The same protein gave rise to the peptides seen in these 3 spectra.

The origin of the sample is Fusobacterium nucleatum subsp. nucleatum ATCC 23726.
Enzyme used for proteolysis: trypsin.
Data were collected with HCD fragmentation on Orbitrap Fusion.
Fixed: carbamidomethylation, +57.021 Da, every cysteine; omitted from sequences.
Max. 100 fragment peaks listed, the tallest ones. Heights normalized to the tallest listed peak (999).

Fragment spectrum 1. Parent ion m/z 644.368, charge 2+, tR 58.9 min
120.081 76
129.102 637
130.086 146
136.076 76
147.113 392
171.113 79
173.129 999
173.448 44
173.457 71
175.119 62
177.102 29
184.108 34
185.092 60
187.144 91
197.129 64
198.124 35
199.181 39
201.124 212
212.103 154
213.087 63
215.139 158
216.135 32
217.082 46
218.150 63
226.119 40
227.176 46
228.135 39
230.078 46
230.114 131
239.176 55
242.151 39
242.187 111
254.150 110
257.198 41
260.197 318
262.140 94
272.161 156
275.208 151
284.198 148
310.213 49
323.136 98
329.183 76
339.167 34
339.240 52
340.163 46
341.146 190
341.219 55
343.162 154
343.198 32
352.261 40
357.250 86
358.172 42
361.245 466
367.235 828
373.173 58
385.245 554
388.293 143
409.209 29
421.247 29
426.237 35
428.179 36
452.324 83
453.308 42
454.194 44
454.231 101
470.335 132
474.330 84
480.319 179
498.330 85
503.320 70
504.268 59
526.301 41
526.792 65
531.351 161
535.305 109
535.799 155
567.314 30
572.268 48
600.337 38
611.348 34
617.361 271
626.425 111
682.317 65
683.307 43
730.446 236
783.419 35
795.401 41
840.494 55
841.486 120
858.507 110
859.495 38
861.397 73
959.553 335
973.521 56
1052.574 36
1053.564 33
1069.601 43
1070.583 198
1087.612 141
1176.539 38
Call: SIQTQINDLKK
Probability: 99%
Assignments: y1-H2O (129.102) | y1-NH3 (130.086) | y1 (147.113) | a2 (173.129) | b2 (201.124) | y2-H2O (257.198) | y2 (275.208) | b3 (329.183) | QTQ-H2O internal (340.163) | IND internal (343.162) | IQT internal (343.198) | QTQ internal (358.172) | y3 (388.293) | y7-NH3++ (421.247) | y4 (503.320) | y9-H2O++ (535.305) | y9-NH3++ (535.799) | y5-NH3 (600.337) | y5 (617.361) | y6 (730.446) | y7-H2O (840.494) | y7-NH3 (841.486) | y7 (858.507) | y8 (959.553) | y9-H2O (1069.601) | y9-NH3 (1070.583) | y9 (1087.612)

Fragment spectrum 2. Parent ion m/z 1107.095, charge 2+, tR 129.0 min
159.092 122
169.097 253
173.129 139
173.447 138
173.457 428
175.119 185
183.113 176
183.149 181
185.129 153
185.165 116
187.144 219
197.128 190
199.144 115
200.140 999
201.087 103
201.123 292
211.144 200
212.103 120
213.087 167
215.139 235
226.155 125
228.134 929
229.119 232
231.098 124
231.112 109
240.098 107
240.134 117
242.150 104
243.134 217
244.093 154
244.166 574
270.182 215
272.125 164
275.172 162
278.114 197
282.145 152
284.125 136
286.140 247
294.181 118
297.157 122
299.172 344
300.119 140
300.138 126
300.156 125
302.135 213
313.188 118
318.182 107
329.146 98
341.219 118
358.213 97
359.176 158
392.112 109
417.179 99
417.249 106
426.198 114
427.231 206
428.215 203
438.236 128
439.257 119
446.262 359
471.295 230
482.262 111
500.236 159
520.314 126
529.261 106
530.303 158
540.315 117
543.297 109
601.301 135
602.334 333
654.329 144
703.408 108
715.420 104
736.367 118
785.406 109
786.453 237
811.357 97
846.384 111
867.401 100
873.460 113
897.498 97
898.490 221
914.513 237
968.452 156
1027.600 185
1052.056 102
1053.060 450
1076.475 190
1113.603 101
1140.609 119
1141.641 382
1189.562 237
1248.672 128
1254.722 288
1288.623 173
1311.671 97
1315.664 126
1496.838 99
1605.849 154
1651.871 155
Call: NIAETSTEIINLQAIMNLPK
Probability: 99%
Assignments: a2 (200.140) | y2-H2O (226.155) | b2 (228.134) | y2 (244.166) | b3-NH3 (282.145) | AET-H2O internal (284.125) | b3 (299.172) | AET internal (302.135) | LQA internal (313.188) | IIN internal (341.219) | IMN internal (359.176) | NLQA internal (427.231) | b4 (428.215) | y4 (471.295) | b5 (529.261) | y5 (602.334) | y6 (715.420) | y7 (786.453) | b8 (846.384) | y8-NH3 (897.498) | y8 (914.513) | y9 (1027.600) | y10 (1141.641) | y11 (1254.722) | y13 (1496.838)

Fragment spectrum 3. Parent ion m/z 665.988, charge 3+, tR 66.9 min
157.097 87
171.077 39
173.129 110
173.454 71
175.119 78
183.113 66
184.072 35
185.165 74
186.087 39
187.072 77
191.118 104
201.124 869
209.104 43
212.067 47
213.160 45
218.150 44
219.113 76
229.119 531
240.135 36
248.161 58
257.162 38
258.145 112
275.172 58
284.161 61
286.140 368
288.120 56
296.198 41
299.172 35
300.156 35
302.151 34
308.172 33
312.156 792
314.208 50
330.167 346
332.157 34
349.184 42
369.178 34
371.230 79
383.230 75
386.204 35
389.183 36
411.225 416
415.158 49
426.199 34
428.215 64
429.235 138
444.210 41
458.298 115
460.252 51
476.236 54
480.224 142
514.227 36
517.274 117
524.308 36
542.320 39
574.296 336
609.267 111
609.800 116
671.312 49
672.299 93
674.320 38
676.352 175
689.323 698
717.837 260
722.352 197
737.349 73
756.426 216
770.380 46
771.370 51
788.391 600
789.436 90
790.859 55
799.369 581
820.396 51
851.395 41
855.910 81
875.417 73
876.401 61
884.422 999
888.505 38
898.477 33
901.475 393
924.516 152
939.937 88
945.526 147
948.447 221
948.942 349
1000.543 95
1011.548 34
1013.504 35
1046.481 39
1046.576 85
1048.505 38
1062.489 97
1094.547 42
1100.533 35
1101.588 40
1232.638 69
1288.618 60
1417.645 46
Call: VEGLYSERNPELEMSSR
Probability: 99%
Assignments: y1 (175.119) | EG internal (187.072) | a2 (201.124) | b2 (229.119) | a3 (258.145) | b3 (286.140) | EGL internal (300.156) | y3-NH3 (332.157) | y3 (349.184) | y7++ (426.199) | y4 (480.224) | y5 (609.267) | y10++ (609.800) | y11++ (674.320) | y12++ (717.837) | y6 (722.352) | y13-NH3++ (790.859) | y13++ (799.369) | y7 (851.395) | y14++ (855.910) | y15-H2O++ (875.417) | y15++ (884.422) | y16-H2O++ (939.937) | y8 (948.447) | y16++ (948.942) | b9 (1048.505) | y9 (1062.489) | y12-NH3 (1417.645)
Looks chimeric with: DLTVIVDGGGQQK (2+, m/z 665.36): y2 (275.172) | b3 (330.167) | b4 (429.235) | y4 (460.252) | y5 (517.274) | b5 (542.320) | y6 (574.296) | y7 (689.323) | y8 (788.391) | y9 (901.475) | y10 (1000.543) | y11 (1101.588)

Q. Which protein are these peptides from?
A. Fructose-1,6-bisphosphatase class 3 (fbp, Q8RFB5).

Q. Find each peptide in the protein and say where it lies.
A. NIAETSTEIINLQAIMNLPK (17-36), VEGLYSERNPELEMSSR (309-325), SIQTQINDLKK (622-632).

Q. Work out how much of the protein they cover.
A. 48 of its 645 residues (7%).